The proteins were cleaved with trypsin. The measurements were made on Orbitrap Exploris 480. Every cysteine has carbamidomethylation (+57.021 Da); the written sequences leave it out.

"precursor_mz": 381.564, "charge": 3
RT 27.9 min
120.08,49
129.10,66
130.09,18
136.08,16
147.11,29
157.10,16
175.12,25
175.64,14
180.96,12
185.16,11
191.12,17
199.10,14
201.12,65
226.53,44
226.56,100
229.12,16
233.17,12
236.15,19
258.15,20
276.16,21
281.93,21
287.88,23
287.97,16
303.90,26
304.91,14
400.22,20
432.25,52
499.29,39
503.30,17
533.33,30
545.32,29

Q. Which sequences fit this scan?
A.
- GKDVVVLGVEK (0.99)

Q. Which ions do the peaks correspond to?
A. 147.11: y(1); 276.16: y(2); 432.25: y(4); 400.22: b(4); 499.29: b(5); 129.10: y(1)-H2O; 130.09: y(1)-NH3; 258.15: y(2)-H2O

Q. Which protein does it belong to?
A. Proteasome subunit alpha type (DAEQUDRAFT_301959, A0A165Q5Y3, Daedalea quercina), residues 39 to 49 (not unique: other genes encoding it, 1).